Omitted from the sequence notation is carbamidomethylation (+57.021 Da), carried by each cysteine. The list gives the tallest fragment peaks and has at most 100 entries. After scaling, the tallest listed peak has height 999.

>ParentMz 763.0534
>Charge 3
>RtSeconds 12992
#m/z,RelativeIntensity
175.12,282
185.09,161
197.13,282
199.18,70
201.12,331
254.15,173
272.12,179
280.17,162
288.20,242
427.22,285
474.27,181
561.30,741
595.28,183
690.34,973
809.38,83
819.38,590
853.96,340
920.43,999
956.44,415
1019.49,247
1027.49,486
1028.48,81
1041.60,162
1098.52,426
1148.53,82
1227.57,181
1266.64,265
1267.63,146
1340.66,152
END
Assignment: TPAHIGISAVEHPGETEICIR, probability 0.60 / GSRSGFGALLLALHDDDSGELR selected as M+1, probability 0.10
More than one peptide fits the precursor and some of the fragments.
Observed mass: 2286.138 Da
Annotated peaks for the first candidate: y1+ at 175.12; y2+ at 288.20; b10++ at 474.27

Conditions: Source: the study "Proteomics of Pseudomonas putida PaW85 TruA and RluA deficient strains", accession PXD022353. Organism(s): Pseudomonas putida KT2440. Conditions of this sample: strain: PaW85 (KT2440 isogenic); material: whole cells; genotype: wild type; medium: M9 glucose + casamino acids; time: mid-log phase. Proteins were proteolysed with trypsin. The instrument was LTQ Orbitrap XL.